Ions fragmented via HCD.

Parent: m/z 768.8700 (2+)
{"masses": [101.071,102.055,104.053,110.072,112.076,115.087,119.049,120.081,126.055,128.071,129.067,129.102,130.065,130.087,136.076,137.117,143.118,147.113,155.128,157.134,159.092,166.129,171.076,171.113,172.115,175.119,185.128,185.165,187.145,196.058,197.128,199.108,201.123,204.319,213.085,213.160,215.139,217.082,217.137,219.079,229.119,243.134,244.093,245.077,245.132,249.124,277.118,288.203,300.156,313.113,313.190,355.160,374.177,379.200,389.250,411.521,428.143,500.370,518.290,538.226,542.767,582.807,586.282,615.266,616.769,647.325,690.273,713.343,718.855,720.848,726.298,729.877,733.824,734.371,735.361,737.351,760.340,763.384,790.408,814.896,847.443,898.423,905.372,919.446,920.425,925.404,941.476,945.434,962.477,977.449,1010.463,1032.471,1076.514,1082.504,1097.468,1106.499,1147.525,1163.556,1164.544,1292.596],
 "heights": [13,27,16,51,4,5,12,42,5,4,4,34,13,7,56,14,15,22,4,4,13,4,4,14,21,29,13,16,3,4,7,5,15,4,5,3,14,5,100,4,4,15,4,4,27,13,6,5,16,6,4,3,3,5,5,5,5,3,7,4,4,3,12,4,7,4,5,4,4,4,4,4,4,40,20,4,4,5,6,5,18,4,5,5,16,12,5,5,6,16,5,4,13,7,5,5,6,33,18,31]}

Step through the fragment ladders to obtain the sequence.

Precursor: m/z 768.8700; charge: 2+; neutral mass: 1535.725 Da.

The y ions, taken from the C-terminus, build up from water plus a proton (19.018):
y1 175.119: +156.101 = R
y2 288.203: +113.084 = L/I
y3 389.250: +101.047 = T
y4 518.290: +129.040 = E
y5 647.325: +129.035 = E
y6 734.371: +87.046 = S
y7 847.443: +113.072 = L/I
y8 962.477: +115.034 = D
y9 1076.514: +114.037 = N
y10 1163.556: +87.042 = S
y11 1292.596: +129.040 = E
From the last y ion to the whole peptide (MH+): 244.14 = a gap consistent with F + P, or L/I + M

Here is the b series, read from the N-terminus and starting from a proton (1.007):
b2 245.132: +244.125 = a gap consistent with F + P, or L/I + M
b3 374.177: +129.045 = E
b(n) 690.273: +316.096 = an unresolved gap

Reading, N- to C-terminus: <gap 244.125>ESNDLSEETLR (unresolved stretches are given as masses). Any L could be I.

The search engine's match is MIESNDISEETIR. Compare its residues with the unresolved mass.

Gap 244.125 -> MI (244.125)
Total: 1535.714 Da calculated, 1535.725 Da from the precursor.

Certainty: secure, 99%
Peak labels: 175.12 y1, 288.20 y2, 389.25 y3, 518.29 y4, 647.33 y5, 734.37 y6, 847.44 y7, 962.48 y8, 1076.51 y9, 1163.56 y10, 1292.60 y11, 245.13 b2, 374.18 b3, 690.27 b6, 945.43 y8-NH3, 217.14 a2, 760.34 parent-NH3^2+, 102.06 imm(E), 104.05 imm(M)